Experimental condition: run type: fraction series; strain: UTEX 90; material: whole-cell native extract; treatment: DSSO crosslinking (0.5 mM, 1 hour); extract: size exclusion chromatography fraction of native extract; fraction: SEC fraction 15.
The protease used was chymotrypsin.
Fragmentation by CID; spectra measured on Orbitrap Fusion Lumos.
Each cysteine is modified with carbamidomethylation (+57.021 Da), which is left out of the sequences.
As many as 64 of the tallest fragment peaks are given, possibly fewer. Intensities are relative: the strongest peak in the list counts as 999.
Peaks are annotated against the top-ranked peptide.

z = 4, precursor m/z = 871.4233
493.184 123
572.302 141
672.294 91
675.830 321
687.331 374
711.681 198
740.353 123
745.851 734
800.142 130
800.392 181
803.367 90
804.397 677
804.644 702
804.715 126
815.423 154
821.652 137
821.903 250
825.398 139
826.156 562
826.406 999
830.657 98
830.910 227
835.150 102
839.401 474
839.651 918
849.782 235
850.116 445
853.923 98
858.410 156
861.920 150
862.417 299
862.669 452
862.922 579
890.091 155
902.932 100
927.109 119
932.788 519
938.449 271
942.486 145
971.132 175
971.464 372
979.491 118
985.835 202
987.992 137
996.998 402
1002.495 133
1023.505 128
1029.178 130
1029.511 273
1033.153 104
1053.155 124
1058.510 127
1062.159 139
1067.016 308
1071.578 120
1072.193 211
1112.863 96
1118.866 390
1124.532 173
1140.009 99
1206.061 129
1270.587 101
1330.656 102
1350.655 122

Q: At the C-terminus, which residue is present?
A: Y = tyrosine.

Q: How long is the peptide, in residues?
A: Length: 29 residues.

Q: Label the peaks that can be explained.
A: 745.851 [y11++], 803.367 [y12++ +D], 902.932 [y14++ +AK], 938.449 [y15++ +A], 1002.495 [y16++ +K], 1067.016 [y17++ +E], 711.681 [y17+++], 1124.532 [y18++ +D], 1206.061 [y19++ +Y], 1270.587 [y20++ +E], 890.091 [y21+++ +K], 932.788 [y22+++ +K], 971.132 [y23+++ +D], 1033.153 [y25+++ +AD], 1062.159 [y26+++ +S], 1118.866 [y28+++ +GL], 839.401 [y28++++], 572.302 [b6+], 687.331 [b7+ +D], 815.423 [b8+ +K], 1350.655 [b12+], 675.830 [b12++], 740.353 [b13++ +E], 804.397 [b14++ +K], 996.998 [b18++], 942.486 [b24+++], 1029.178 [b26+++ +EM], 1072.193 [b27+++ +E], 858.410 [y13-H2O++], 1058.510 [y17-NH3++], 830.910 [b15-H2O++], 987.992 [b18-H2O++], 839.651 [y28++++ 13C], 971.464 [y23+++ 13C], 1029.511 [b26+++ 13C]

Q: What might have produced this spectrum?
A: KGLSADDKKEYDEKAAKDKERYQKEMESY (99%)